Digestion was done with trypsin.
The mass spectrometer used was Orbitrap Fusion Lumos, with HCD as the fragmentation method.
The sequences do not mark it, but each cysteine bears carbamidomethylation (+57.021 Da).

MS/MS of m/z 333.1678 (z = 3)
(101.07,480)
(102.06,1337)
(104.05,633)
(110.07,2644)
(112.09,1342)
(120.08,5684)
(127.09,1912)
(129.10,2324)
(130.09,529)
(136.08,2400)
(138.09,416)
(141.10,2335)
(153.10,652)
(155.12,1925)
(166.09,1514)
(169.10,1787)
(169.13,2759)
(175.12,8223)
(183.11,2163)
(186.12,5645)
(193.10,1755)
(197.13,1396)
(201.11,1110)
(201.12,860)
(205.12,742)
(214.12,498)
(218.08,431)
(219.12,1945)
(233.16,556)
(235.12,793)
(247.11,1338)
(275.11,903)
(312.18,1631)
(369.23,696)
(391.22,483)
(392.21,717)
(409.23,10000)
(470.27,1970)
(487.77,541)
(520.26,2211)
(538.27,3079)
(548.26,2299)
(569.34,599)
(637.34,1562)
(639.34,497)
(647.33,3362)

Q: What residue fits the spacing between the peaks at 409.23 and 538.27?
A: Observed difference: 129.04. Matching residue: glutamate (E). Residue mass: 129.04.

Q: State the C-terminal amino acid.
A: That is arginine (R).

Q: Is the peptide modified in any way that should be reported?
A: Yes. To report: oxidation on M3.

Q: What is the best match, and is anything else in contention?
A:
1) NVM[Oxidation]VEPHR: confident

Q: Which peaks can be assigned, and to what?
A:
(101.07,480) [n/a]
(102.06,1337) [Imm-E]
(104.05,633) [Imm-M]
(110.07,2644) [Imm-H]
(112.09,1342) [Imm-R-NH3]
(120.08,5684) [n/a]
(127.09,1912) [n/a]
(129.10,2324) [n/a]
(130.09,529) [n/a]
(136.08,2400) [n/a]
(138.09,416) [n/a]
(141.10,2335) [n/a]
(153.10,652) [n/a]
(155.12,1925) [n/a]
(166.09,1514) [n/a]
(169.10,1787) [n/a]
(169.13,2759) [n/a]
(175.12,8223) [y_1]
(183.11,2163) [n/a]
(186.12,5645) [a_2]
(193.10,1755) [n/a]
(197.13,1396) [n/a]
(201.11,1110) [n/a]
(201.12,860) [n/a]
(205.12,742) [y_3^2]
(214.12,498) [b_2]
(218.08,431) [n/a]
(219.12,1945) [int. VM[Oxidation]-CO]
(233.16,556) [n/a]
(235.12,793) [int. PH]
(247.11,1338) [int. VM[Oxidation]]
(275.11,903) [n/a]
(312.18,1631) [y_2]
(369.23,696) [n/a]
(391.22,483) [y_3-H2O]
(392.21,717) [y_3-NH3]
(409.23,10000) [y_3]
(470.27,1970) [n/a]
(487.77,541) [n/a]
(520.26,2211) [y_4-H2O]
(538.27,3079) [y_4]
(548.26,2299) [n/a]
(569.34,599) [n/a]
(637.34,1562) [y_5]
(639.34,497) [n/a]
(647.33,3362) [n/a]

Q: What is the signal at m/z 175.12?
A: You are looking at y_1 at m/z 175.12, which corresponds to the last residue (R), charge 1+.

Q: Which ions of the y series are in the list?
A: y1, y2, y3, y4 and y5.

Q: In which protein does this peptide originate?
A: rRNA 2'-O-methyltransferase fibrillarin (FBL, P22087), residues 85 to 92.